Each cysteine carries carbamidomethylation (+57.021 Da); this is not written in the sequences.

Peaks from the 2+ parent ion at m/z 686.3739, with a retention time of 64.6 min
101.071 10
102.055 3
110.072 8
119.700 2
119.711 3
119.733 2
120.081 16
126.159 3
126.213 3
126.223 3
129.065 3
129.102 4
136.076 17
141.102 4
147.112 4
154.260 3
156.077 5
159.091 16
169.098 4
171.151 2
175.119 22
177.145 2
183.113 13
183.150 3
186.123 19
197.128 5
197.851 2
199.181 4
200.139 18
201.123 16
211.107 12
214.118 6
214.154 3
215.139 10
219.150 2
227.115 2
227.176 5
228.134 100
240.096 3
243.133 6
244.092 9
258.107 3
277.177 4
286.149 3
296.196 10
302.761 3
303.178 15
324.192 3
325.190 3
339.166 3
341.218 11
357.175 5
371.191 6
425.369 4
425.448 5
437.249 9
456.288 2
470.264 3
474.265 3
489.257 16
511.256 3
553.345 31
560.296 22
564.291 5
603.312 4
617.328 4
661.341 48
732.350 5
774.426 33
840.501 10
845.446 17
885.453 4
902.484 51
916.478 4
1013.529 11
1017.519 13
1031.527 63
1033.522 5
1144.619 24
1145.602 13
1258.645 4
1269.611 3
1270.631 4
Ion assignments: 175.119 (y1 +R) | 303.178 (y2 +Q) | 489.257 (y3 +W) | 560.296 (y4 +A) | 661.341 (y5 +T) | 774.426 (y6 +L) | 902.484 (y7 +Q) | 1031.527 (y8 +E) | 1144.619 (y9 +I) | 1258.645 (y10 +N) | 228.134 (b2 +LN) | 341.218 (b3 +I) | 470.264 (b4 +E) | 286.149 (y2-NH3) | 885.453 (y7-NH3) | 564.291 (y9-NH3^2) | 211.107 (b2-NH3) | 324.192 (b3-NH3) | 200.139 (a2) | 197.128 (internal LT-H2O) | 215.139 (internal LT) | 240.096 (internal EQ-H2O) | 243.133 (internal IE) | 258.107 (internal EQ) | 339.166 (internal NIE-H2O) | 357.175 (internal NIE) | 371.191 (internal IEQ) | 101.071 (Q immonium) | 102.055 (E immonium) | 159.091 (W immonium)
Best candidate: LNIEQLTAWQR [0.99]
PTMs: none
Chemical formula: C61H98N18O18
Theoretical neutral mass: 1370.7306 Da
Mass error: +1.9 ppm
Explained intensity: 60%
Precursor neutral mass: 1370.733 Da

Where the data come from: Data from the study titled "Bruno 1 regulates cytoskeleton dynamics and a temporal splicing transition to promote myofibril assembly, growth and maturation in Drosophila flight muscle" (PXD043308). Sample from Drosophila melanogaster. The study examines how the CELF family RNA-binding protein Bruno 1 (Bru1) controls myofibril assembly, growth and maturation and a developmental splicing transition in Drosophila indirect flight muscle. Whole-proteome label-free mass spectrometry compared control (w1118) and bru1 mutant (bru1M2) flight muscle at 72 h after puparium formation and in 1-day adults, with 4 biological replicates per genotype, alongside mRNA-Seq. Recorded for this sample: material: flight muscle. Enzymatic digestion was performed using trypsin. MS instrument: Q Exactive HF | fragmentation: HCD.